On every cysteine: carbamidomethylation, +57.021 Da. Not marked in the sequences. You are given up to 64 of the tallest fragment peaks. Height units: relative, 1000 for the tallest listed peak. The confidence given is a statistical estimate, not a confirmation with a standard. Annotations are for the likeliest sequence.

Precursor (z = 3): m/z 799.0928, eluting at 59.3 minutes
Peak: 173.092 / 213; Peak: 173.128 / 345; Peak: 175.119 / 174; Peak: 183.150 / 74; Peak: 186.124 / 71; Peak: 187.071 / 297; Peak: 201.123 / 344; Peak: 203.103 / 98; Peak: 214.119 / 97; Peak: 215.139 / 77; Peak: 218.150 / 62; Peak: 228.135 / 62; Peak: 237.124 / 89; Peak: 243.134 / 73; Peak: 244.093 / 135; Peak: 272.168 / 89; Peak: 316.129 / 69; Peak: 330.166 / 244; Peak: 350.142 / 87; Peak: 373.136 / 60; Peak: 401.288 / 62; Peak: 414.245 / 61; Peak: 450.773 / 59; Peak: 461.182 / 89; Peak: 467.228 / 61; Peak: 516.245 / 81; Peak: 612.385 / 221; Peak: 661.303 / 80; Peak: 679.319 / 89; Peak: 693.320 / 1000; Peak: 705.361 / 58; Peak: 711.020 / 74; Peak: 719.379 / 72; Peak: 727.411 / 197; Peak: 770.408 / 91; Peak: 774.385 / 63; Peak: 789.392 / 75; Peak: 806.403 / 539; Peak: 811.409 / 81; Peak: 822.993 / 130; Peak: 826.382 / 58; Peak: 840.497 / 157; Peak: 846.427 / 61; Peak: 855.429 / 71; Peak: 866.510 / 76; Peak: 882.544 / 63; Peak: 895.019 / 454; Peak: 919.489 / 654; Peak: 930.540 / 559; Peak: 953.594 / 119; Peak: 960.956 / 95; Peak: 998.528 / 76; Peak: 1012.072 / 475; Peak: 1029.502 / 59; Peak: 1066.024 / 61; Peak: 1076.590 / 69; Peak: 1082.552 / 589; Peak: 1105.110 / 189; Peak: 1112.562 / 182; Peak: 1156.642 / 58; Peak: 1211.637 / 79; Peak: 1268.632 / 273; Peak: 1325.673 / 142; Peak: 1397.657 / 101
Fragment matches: y1 at 175.119, b2 at 187.071, b3 at 244.093, b4 at 373.136, y5 at 612.385, y6 at 727.411, y14^2 at 822.993, y7 at 840.497, y15^2 at 866.510, y16^2 at 895.019, y17^2 at 930.540, y18^2 at 1012.072, y19^2 at 1076.590, y20^2 at 1105.110
Match: GEGEYAGSPRPDLILLDLNLPR (confident, 99%)
Theoretical neutral mass: 2394.2543 Da | Bond coverage: 11 of 21 | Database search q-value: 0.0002 | Order taken from the database: G1-E2, P9-L15, L18-P21

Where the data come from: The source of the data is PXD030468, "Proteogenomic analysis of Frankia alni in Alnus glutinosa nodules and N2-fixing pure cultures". Derived from Frankia alni. Conditions of this sample: strain: ACN14a. Peptides were produced with trypsin as the protease. Acquired on Q Exactive HF.